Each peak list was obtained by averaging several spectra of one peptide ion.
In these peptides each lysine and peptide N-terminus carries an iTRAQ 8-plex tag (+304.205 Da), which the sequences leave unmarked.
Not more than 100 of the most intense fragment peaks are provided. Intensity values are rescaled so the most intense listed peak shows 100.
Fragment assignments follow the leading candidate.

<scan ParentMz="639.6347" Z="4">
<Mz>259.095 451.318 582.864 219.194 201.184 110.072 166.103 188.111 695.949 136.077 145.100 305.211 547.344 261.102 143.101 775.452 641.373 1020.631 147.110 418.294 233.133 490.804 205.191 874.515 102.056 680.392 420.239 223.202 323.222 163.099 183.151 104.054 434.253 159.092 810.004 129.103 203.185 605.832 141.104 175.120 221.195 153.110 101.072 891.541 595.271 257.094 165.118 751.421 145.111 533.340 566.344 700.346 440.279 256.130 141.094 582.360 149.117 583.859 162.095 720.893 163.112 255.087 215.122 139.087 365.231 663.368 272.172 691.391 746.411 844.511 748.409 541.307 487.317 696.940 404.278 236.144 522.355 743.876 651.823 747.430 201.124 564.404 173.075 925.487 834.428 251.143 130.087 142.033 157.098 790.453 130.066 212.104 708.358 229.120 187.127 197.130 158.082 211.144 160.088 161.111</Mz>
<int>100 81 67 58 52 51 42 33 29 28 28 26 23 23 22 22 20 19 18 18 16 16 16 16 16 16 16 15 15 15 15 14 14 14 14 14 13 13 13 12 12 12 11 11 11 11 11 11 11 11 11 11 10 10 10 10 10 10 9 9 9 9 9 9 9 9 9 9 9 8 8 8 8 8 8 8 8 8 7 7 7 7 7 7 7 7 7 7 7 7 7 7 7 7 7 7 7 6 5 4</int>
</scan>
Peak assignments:
- y1, 451.318
- y2, 566.344
- y3, 680.392
- y4, 751.421
- b1, 434.253
- b3 2+, 490.804
- b4 2+, 547.344
- b5 2+, 582.864
- b7 2+, 695.949
- b9 2+, 810.004
- y3-NH3, 663.368
- b10-H2O 2+, 844.511
- imm. E, 102.056
- intact tag, 305.211
What it could be:
  EKNLALLLDSVANDK, 0.99
Modified residues: only the fixed ones | Molecular formula: C92[13C]21H195N28[15N]3O34 | Calculated monoisotopic mass: 2554.5098 Da | Share of listed intensity explained: 22% | Source protein: Cytosol non-specific dipeptidase (pepD, P15288) | Order taken from the database: K2-N3, L8-D9, S10-V11

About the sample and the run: The sample derives from Escherichia coli. The fragments were produced by HCD.